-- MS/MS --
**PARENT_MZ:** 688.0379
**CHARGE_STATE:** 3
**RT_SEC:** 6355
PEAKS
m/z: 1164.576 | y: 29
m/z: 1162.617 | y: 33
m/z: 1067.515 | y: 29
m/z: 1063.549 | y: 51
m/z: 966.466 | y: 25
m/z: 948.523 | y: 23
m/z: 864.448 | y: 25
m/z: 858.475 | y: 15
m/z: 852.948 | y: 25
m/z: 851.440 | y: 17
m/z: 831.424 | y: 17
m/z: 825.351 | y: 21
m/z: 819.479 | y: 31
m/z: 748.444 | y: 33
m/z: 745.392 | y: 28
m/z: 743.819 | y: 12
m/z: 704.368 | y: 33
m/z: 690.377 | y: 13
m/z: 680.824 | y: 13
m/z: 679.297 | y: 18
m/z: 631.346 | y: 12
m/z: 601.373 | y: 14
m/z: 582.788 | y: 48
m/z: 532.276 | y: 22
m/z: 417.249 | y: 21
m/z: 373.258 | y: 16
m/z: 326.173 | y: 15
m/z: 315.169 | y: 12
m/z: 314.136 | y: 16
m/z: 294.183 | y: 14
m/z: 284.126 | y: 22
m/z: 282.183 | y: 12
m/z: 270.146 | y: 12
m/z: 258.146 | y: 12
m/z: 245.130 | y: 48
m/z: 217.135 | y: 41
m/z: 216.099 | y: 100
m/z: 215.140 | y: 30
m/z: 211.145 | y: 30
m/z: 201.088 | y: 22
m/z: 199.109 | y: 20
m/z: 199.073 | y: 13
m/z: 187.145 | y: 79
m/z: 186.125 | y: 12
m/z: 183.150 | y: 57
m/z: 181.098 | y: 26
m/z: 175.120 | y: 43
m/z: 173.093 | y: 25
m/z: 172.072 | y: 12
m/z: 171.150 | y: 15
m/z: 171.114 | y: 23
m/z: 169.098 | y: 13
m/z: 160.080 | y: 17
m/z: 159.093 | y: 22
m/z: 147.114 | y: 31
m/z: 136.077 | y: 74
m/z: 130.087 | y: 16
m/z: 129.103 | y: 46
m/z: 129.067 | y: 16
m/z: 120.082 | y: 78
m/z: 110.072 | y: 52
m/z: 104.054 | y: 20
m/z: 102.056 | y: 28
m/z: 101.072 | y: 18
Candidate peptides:
1) FPLPIDKETYINVDGNVK [90%]
Modified residues: none; Chemical formula: C95H148N22O29; Monoisotopic mass: 2061.0783 Da; Precursor mass error: +6.6 ppm; Cleavages seen: 8 of 17; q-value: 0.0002; Organism: Candida albicans; Residues the ladder does not order: F1-P2, P4-Y10, G15-V17
Marked peaks: {"y1": 147.114, "y4": 417.249, "y5": 532.276, "y6": 631.346, "y7": 745.392, "y8": 858.475, "y15²⁺": 852.948, "b2": 245.130, "y1-H2O": 129.103, "y1-NH3": 130.087, "a2": 217.135, "int(PID)": 326.173, "Imm-E": 102.056, "Imm-F": 120.082, "Imm-Y": 136.077}

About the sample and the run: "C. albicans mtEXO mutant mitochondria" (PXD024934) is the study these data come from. Material from Candida albicans was analysed. Experimental condition: material: isolated mitochondria; extract: FASP trypsin digest. The enzyme used for digestion was trypsin. These are HCD spectra acquired on LTQ Orbitrap Elite.